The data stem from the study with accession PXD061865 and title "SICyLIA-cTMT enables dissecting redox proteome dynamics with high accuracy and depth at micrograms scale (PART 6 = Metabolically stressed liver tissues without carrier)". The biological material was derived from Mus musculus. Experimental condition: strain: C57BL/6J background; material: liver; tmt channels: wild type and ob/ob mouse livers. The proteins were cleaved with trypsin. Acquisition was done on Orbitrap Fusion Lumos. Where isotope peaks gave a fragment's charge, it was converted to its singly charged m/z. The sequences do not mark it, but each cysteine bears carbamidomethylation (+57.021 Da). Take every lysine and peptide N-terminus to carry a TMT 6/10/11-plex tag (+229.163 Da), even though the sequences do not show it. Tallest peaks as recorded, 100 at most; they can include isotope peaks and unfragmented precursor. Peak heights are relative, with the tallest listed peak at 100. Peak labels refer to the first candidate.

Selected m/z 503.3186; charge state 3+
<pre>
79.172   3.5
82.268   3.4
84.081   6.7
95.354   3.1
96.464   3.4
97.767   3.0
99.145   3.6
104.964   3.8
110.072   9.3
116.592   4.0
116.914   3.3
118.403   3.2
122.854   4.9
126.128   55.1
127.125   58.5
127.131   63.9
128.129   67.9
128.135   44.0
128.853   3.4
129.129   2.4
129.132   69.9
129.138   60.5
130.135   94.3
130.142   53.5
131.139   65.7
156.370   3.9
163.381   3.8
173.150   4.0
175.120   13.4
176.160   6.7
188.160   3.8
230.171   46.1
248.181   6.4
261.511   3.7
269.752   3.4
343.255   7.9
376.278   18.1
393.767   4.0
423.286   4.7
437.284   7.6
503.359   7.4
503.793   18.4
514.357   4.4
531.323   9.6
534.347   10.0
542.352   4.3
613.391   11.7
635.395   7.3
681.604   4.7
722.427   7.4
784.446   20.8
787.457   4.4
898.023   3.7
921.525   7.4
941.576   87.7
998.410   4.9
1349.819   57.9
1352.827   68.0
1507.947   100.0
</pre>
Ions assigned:
y1	376.278
y3	534.347
y4	635.395
y5	722.427
y7	921.525
b3(2+)	393.767
b4(2+)	437.284
b6(2+)	531.323
precursor	1507.947
tag ion	230.171
tag reporter	126.128
tag reporter	127.125
tag reporter	127.131
tag reporter	128.129
tag reporter	128.135
tag reporter	129.129
tag reporter	129.132
tag reporter	129.138
tag reporter	130.135
tag reporter	130.142
tag reporter	131.139
Rank 1: KAQSTSAK (0.90)
Modifications: only the fixed ones | Explained intensity: 67% | Precursor neutral mass: 1506.934 Da | Order not shown by the fragments: A2-Q3